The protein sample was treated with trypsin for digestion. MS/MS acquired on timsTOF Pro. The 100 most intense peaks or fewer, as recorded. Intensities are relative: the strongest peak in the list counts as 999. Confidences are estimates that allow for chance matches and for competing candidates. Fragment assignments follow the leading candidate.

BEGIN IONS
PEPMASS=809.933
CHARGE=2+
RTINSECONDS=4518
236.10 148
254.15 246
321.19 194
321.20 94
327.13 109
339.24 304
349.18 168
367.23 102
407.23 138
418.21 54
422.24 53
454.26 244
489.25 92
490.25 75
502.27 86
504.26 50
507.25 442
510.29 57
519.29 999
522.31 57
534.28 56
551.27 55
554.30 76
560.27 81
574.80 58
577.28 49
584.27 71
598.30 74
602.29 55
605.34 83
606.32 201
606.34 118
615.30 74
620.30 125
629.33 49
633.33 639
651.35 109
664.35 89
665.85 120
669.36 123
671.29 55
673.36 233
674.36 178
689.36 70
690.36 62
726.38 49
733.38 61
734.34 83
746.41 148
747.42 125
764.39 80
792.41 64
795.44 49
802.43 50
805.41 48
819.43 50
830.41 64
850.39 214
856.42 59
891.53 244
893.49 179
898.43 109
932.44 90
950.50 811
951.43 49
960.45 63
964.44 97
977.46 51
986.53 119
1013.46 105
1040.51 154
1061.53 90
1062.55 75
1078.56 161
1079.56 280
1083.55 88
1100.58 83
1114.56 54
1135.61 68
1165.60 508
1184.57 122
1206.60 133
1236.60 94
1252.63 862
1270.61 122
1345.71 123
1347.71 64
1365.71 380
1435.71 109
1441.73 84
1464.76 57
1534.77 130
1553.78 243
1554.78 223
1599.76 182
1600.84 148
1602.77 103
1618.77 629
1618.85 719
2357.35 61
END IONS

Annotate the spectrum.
[(422.24, "y3"), (519.29, "y4"), (633.33, "y5"), (746.41, "y6"), (893.49, "y7"), (950.50, "y8"), (1078.56, "y9"), (1165.60, "y10"), (1252.63, "y11"), (1365.71, "y12"), (1464.76, "y13"), (254.15, "b3"), (367.23, "b4"), (454.26, "b5"), (669.36, "b7"), (726.38, "b8"), (986.53, "b10"), (1100.58, "b11"), (502.27, "y4-NH3"), (1061.53, "y9-NH3"), (574.80, "y10-NH3^2+"), (1347.71, "y12-H2O"), (651.35, "b7-H2O"), (856.42, "b9-NH3"), (1083.55, "b11-NH3"), (339.24, "a4"), (1618.85, "parent"), (747.42, "y6 isotope")]

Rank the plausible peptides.
GPVLSSQGFLNPFQK
Match confidence: 99%

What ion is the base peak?
m/z 519.29 is due to y4, that is, the last 4 residues (PFQK), charge 1+.

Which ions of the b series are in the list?
b3, b4, b5, b7, b8, b10 and b11.

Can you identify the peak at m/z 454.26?
The signal at m/z 454.26 is annotated b5: the first 5 residues (GPVLS), charge 1+.

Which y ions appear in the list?
y3, y4, y5, y6, y7, y8, y9, y10, y11, y12 and y13.